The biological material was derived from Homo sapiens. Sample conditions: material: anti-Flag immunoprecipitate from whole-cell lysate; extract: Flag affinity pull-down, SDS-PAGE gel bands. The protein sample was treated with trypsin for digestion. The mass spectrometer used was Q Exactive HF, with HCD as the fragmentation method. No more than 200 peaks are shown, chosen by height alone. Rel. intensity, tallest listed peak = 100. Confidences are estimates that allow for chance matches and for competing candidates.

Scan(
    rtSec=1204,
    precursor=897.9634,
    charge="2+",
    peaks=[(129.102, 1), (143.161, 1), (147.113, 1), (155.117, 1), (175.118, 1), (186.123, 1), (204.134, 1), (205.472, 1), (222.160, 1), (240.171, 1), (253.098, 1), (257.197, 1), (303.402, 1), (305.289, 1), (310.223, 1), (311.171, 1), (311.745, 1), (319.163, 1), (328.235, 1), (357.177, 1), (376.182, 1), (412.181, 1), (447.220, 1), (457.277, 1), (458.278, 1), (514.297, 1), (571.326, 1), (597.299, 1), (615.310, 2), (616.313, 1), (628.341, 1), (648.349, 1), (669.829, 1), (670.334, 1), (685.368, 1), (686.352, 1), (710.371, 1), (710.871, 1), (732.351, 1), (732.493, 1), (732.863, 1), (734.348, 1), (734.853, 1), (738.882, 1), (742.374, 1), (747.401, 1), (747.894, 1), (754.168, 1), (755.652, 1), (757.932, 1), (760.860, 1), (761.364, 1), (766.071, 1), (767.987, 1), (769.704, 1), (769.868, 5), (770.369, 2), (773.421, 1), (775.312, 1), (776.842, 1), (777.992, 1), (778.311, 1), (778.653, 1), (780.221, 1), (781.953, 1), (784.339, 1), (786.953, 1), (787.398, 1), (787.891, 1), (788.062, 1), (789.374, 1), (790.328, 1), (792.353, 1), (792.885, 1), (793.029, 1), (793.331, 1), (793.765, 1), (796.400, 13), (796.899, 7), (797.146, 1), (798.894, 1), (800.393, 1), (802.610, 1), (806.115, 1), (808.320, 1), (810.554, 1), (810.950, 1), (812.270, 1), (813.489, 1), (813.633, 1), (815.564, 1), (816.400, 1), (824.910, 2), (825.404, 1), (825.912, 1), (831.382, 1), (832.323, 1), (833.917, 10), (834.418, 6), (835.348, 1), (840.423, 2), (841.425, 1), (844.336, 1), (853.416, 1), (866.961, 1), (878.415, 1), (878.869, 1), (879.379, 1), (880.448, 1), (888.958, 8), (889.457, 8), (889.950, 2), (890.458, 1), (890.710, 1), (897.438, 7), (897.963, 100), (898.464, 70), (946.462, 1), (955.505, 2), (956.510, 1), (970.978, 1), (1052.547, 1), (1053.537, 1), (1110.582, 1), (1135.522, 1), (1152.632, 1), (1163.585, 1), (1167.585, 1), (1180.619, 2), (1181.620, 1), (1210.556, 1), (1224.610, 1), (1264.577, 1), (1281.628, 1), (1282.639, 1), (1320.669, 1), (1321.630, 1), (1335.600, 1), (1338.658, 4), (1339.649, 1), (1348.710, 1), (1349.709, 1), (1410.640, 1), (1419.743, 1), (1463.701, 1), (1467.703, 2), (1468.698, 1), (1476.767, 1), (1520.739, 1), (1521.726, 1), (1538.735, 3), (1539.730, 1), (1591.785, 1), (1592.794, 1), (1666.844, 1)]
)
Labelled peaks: 897.963 precursor²⁺, 898.464 precursor²⁺ isotope, 796.400 b19²⁺, 833.917 y20²⁺, 889.457 precursor-H2O²⁺ isotope, 888.958 precursor-H2O²⁺, 796.899 b19²⁺ isotope, 834.418 y20²⁺ isotope, 769.868 y19²⁺, 1338.658 y17, 1538.735 y19, 770.369 y19²⁺ isotope, 824.910 b20²⁺, 615.310 y7, 955.505 b11, 1180.619 b14, 840.423 y10, 1467.703 y18, 129.102 y1-H2O, 457.277 b4, 1539.730 y19 isotope, 257.197 b2, 1281.628 y16, 1468.698 y18 isotope, 204.134 y2, 1224.610 y15, 376.182 y4, 447.220 y5, 787.891 b19-NH3²⁺, 734.348 y18²⁺, 1348.710 b16, 328.235 b3, 1591.785 b19, 1181.620 b14 isotope, 1167.585 y14, 787.398 b19-H2O²⁺, 710.371 b17²⁺, 1053.537 y12, 956.510 b11 isotope, 1419.743 b17, 738.882 b18²⁺, 514.297 b5, 1282.639 y16 isotope, 1592.794 b19 isotope, 1666.844 y20, 628.341 b7, 1349.709 b16 isotope, 616.313 y7 isotope, 710.871 b17²⁺ isotope, 1163.585 b14-NH3, 310.223 b3-H2O, 571.326 b6, 760.860 y19-H2O²⁺, 734.853 y18²⁺ isotope, 597.299 y7-H2O, 841.425 y10 isotope, 147.113 y1, 669.829 y17²⁺, 412.181 PAAGD internal, 761.364 y19-H2O²⁺ isotope, 1321.630 y17-NH3, 1476.767 b18, 319.163 y3, 686.352 y8, 1052.547 b12, 816.400 b20-NH3²⁺, 458.278 b4 isotope, 670.334 y17²⁺ isotope, 685.368 b8, 240.171 b2-NH3, 311.171 APAA internal, 186.123 y2-H2O
Possible sequences:
#1 KKAEGGGGGGRPGAPAAGDGK - 0.99
Mods: none
Bond coverage: 18 of 20
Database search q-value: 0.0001
Species: Homo sapiens
Observed mass: 1793.912 Da